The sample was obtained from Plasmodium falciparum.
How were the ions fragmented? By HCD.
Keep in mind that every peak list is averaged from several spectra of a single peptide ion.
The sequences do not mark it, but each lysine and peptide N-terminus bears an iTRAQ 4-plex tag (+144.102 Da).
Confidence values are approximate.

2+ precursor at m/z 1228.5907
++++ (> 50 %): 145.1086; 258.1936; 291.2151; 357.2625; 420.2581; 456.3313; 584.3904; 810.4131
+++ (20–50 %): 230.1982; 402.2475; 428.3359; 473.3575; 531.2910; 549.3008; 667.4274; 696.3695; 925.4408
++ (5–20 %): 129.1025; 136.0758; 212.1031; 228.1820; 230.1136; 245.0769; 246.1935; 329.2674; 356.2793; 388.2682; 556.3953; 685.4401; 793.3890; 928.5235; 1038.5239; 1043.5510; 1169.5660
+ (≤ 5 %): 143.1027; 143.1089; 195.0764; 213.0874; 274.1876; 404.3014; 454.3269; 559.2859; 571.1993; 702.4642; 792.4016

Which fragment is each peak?
tag ion (145.1086); internal-QT-H2O (212.1031); internal-QT (230.1136); a1 (230.1982); internal-DE (245.0769); b1 (258.1936); y1-NH3 (274.1876); y1 (291.2151); a2 (329.2674); b2 (357.2625); y2-H2O (402.2475); y2 (420.2581); a3 (428.3359); b3 (456.3313); y3-H2O (531.2910); y3 (549.3008); a4 (556.3953); b4 (584.3904); b5-H2O (667.4274); b5 (685.4401); y4 (696.3695); y5-H2O (792.4016); y5-NH3 (793.3890); y5 (810.4131); y6 (925.4408); b7 (928.5235); y7 (1038.5239); b8 (1043.5510); y8 (1169.5660)

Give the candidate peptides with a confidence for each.
LVVQTQDDEDMLDNFEEK
Match probability: 0.99
Competing matches: none in contention

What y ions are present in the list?
y1, y2, y3, y4, y5, y6, y7 and y8.

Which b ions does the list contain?
b1, b2, b3, b4, b5, b7 and b8.

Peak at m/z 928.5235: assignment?
The peak at m/z 928.5235 comes from b7, that is, the first 7 residues (LVVQTQD), charge 1+.